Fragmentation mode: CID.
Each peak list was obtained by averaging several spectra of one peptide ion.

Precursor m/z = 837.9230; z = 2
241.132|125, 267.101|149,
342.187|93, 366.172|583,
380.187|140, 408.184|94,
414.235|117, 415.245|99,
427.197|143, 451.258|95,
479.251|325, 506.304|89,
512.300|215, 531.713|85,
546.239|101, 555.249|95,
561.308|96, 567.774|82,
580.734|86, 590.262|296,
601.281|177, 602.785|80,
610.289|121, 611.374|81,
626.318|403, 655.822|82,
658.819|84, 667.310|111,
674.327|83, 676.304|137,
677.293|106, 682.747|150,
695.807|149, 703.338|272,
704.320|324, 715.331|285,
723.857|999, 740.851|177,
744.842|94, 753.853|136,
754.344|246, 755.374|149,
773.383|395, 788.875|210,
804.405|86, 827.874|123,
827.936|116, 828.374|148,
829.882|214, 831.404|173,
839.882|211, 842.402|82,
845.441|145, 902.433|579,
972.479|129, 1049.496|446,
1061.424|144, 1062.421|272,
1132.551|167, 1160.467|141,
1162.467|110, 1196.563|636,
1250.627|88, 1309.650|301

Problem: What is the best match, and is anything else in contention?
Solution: VEHLFFAQLYHDR (confident, 99%)

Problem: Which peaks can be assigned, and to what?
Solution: y3 at 427.197; y4 at 590.262; y5 at 703.338; y6 at 831.404; y7 at 902.433; y8 at 1049.496; y9 at 1196.563; y10 at 1309.650; y11 2+ at 723.857; b3 at 366.172; b4 at 479.251; b5 at 626.318; b6 at 773.383; b8 at 972.479; y11-NH3 2+ at 715.331; b6-H2O at 755.374; a4 at 451.258; int. EH at 267.101; int. EHL at 380.187

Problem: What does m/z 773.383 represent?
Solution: m/z 773.383 = b6; the first 6 residues (VEHLFF), charge 1+.

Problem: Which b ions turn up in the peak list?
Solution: b3, b4, b5, b6 and b8.

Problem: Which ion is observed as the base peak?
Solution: m/z 723.857 represents y11 2+, namely the last 11 residues (HLFFAQLYHDR), charge 2+.

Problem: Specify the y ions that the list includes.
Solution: y3, y4, y5, y6, y7, y8, y9, y10 and y11.